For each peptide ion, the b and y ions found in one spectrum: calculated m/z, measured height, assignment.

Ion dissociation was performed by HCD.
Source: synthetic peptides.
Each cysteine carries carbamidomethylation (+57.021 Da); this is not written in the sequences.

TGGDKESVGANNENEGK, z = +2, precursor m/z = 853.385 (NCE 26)
204.134 300 y2
331.125 180 b4
333.177 60 y3
447.220 160 y4
459.220 180 b5
588.262 460 b6
675.294 90 b7
688.326 490 y13++
690.305 170 y6
774.363 799 b8
804.348 240 y7
831.384 300 b9
875.385 80 y8
902.421 60 b10
932.407 999 y9
1016.464 80 b11
1031.475 310 y10
1118.507 549 y11
1247.550 270 y12
1259.550 160 b13
1502.635 60 b15

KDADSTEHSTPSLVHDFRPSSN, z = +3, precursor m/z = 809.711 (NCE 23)
404.178 166 y4
430.193 333 b4
480.220 833 y8++
529.754 166 y9++
536.731 166 b10++
678.339 833 y12++
685.315 500 b13++
707.347 500 y6
734.849 999 b14++
747.316 166 b7
772.379 333 y14++
803.379 999 b15++
822.374 500 y7
840.908 333 y15++
860.892 666 b16++
905.429 166 y16++
955.953 166 y17++
959.433 833 y8
999.469 500 y18++
1012.477 166 b18++
1058.501 166 y9
1072.454 166 b10
1092.501 333 y20++
1150.015 333 y21++

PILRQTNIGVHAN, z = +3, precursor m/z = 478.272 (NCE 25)
133.061 70 y1
204.098 90 y2
211.144 170 b2
304.698 30 b5++
305.669 30 y6++
324.228 20 b3
341.157 90 y3
355.221 60 b6++
412.243 240 b7++
468.785 60 b8++
497.247 280 y5
546.830 60 b10++
555.294 90 y10++
610.331 110 y6
611.836 999 y11++
615.359 120 b11++
650.878 30 b12++
668.378 420 y12++
709.436 20 b6
724.374 30 y7
823.478 100 b7
993.584 20 b9
1092.652 50 b10

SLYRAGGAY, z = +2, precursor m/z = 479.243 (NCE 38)
182.081 819 y1
201.123 110 b2
253.118 100 y2
310.140 10 y3
364.187 10 b3
438.198 20 y5
520.288 120 b4
591.325 30 b5
594.299 340 y6
648.346 50 b6
705.368 310 b7
757.363 999 y7
776.405 180 b8
870.447 40 y8

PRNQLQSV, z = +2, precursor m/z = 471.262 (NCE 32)
118.086 330 y1
205.118 639 y2
248.635 390 b4++
254.161 130 b2
305.177 210 b5++
333.177 60 y3
368.204 100 b3
369.206 180 b6++
412.722 100 b7++
496.263 859 b4
609.347 999 b5
737.405 809 b6
824.437 130 b7
844.464 30 y7

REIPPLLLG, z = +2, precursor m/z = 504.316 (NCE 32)
189.123 310 y2
248.648 150 b4++
286.151 20 b2
297.174 140 b5++
302.207 10 y3
353.716 20 b6++
399.235 180 b3
410.258 20 b7++
496.288 50 b4
609.397 30 y6
706.425 999 b6
819.509 959 b7

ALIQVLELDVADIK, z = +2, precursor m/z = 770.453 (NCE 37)
147.113 270 y1
185.128 999 b2
260.197 609 y2
298.213 370 b3
375.224 320 y3
426.271 200 b4
446.261 500 y4
525.340 100 b5
545.329 420 y5
660.356 340 y6
767.466 20 b7
773.440 350 y7
902.483 330 y8
1015.567 549 y9
1114.635 330 y10
1242.694 80 y11
1355.778 20 y12

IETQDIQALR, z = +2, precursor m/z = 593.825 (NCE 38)
175.119 490 y1
243.134 609 b2
288.203 140 y2
344.182 50 b3
359.240 350 y3
487.299 539 y4
587.267 20 b5
600.383 879 y5
715.410 969 y6
843.468 360 y7
944.516 999 y8
1073.559 280 y9

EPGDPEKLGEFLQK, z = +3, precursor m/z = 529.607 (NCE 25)
147.113 20 y1
227.103 50 b2
268.166 10 y4++
275.171 20 y2
388.255 20 y3
417.740 10 y7++
481.787 40 y8++
535.324 50 y4
546.308 20 y9++
594.835 999 y10++
652.348 20 y11++
664.366 20 y5
680.859 160 y12++
721.388 120 y6
834.472 30 y7
962.567 10 y8

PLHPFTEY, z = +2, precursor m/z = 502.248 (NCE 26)
182.081 999 y1
296.666 40 b5++
311.124 60 y2
347.190 110 b6++
348.203 320 b3
411.711 330 b7++
592.324 170 b5
656.293 160 y5
693.372 250 b6
793.352 20 y6
822.414 729 b7

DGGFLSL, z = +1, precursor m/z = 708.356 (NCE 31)
132.102 20 y1
173.056 60 b2
219.134 220 y2
230.077 999 b3
332.218 120 y3
377.146 969 b4
490.230 110 b5
577.262 60 b6

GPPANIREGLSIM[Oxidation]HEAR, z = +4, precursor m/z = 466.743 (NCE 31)
155.081 340 b2
175.119 90 y1
246.156 210 y2
256.632 110 y4++
330.150 90 y5++
375.199 130 y3
386.692 50 y6++
430.208 70 y7++
512.258 360 y4
514.600 30 y13+++
538.279 90 y14+++
550.298 40 b6
570.630 999 y15+++
657.833 50 y11++
659.293 170 y5
714.375 30 y12++
745.383 10 b14++
771.396 270 y13++
806.915 350 y14++
859.409 50 y7

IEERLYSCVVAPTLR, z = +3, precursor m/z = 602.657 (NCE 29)
175.119 140 y1
243.134 110 b2
243.655 280 y4++
279.174 50 y5++
288.203 40 y2
389.251 30 y3
402.716 20 b6++
446.232 50 b7++
486.303 879 y4
526.247 100 b8++
528.278 30 b4
557.341 859 y5
575.782 50 b9++
641.362 20 b5
656.409 999 y6
717.898 50 y12++
755.477 150 y7
782.419 190 y13++
804.425 130 b6
846.941 190 y14++
891.457 130 b7
915.508 50 y8
1002.540 20 y9
1051.488 340 b8
1150.556 300 b9
1249.625 60 b10

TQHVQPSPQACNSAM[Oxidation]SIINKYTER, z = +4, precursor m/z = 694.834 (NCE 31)
175.119 260 y1
230.114 80 b2
297.653 60 b5++
304.162 40 y2
346.180 60 b6++
367.172 509 b3
389.696 270 b7++
405.209 170 y3
438.222 100 b8++
462.251 40 y7++
466.241 420 b4
502.251 100 b9++
537.770 80 b10++
568.273 320 y4
594.299 999 b5
634.633 40 y16+++
635.827 60 y10++
666.984 330 y17+++
671.345 150 y11++
691.352 70 b6
696.367 150 y5
714.861 170 y12++
728.346 60 y19+++
771.883 250 y13++
778.384 480 b7
810.410 370 y6
851.898 270 y14++
887.417 490 y15++
923.495 380 y7
951.446 190 y16++
983.959 40 b18++
999.972 270 y17++
1003.496 60 b9
1036.579 100 y8
1074.533 80 b10
1123.611 200 y9
1234.563 40 b11
1270.646 60 y10